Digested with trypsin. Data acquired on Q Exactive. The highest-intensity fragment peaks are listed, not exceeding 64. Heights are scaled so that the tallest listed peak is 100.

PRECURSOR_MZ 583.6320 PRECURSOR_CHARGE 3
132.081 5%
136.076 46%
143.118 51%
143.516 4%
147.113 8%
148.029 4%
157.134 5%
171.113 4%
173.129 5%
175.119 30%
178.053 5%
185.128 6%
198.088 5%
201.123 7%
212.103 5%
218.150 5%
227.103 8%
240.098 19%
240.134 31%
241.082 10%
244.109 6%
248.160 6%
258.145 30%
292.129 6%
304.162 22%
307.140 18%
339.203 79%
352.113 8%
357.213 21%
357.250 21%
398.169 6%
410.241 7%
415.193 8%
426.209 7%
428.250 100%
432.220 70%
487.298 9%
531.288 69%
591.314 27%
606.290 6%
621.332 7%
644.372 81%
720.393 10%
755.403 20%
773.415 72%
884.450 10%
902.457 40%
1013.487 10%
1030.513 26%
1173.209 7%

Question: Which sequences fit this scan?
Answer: [Carbamidomethyl]-ISVAYQQEELVQER
Conf.: 90%

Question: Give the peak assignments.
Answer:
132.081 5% [?]
136.076 46% [immonium Y]
143.118 51% [a1]
143.516 4% [?]
147.113 8% [?]
148.029 4% [?]
157.134 5% [?]
171.113 4% [b1]
173.129 5% [?]
175.119 30% [y1]
178.053 5% [?]
185.128 6% [?]
198.088 5% [?]
201.123 7% [?]
212.103 5% [?]
218.150 5% [?]
227.103 8% [?]
240.098 19% [?]
240.134 31% [b2-H2O]
241.082 10% [?]
244.109 6% [?]
248.160 6% [?]
258.145 30% [b2]
292.129 6% [int YQ]
304.162 22% [y2]
307.140 18% [?]
339.203 79% [b3-H2O]
352.113 8% [?]
357.213 21% [b3]
357.250 21% [?]
398.169 6% [?]
410.241 7% [b4-H2O]
415.193 8% [y3-NH3]
426.209 7% [?]
428.250 100% [b4]
432.220 70% [y3]
487.298 9% [?]
531.288 69% [y4]
591.314 27% [b5]
606.290 6% [?]
621.332 7% [?]
644.372 81% [y5]
720.393 10% [?]
755.403 20% [y6-H2O]
773.415 72% [y6]
884.450 10% [y7-H2O]
902.457 40% [y7]
1013.487 10% [y8-NH3]
1030.513 26% [y8]
1173.209 7% [?]

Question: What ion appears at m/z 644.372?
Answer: At m/z 644.372: y5, corresponding to the last 5 residues (LVQER), charge 1+.

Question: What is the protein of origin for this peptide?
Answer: Titin (Ttn, A2ASS6), residues 11285 to 11298.

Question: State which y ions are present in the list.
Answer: y1, y2, y3, y4, y5, y6, y7 and y8.

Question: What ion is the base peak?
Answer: Ion: b4. m/z: 428.250. Corresponds to the first 4 residues (ISVA), charge 1+.